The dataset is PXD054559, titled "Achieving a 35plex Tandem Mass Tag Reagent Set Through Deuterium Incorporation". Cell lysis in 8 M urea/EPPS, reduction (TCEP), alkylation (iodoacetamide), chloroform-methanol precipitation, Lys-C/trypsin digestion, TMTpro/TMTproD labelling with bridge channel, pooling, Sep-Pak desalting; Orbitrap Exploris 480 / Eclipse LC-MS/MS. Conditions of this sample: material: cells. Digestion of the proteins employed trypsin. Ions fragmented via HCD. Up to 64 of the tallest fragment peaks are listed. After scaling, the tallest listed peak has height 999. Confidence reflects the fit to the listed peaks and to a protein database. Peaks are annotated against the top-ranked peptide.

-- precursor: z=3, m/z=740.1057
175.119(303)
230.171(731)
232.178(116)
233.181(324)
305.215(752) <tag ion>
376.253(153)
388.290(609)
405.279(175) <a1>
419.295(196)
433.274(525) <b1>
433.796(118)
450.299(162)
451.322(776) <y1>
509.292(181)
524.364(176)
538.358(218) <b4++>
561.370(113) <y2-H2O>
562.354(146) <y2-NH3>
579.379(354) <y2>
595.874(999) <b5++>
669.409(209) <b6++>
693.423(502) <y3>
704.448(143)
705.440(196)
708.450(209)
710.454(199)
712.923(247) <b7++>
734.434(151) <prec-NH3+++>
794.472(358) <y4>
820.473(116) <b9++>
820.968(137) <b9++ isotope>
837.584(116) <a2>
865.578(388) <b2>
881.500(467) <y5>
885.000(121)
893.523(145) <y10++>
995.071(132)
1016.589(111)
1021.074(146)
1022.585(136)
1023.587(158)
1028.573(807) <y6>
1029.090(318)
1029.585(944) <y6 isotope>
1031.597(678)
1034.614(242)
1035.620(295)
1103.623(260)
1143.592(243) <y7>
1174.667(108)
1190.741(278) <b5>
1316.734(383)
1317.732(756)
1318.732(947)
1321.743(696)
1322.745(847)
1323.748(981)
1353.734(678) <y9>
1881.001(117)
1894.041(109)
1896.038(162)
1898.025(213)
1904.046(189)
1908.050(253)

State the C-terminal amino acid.
Lysine (K)

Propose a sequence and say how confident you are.
[TMTpro]-QK[TMTpro]PLDFSTNQK[TMTpro]
Confidence: 0.99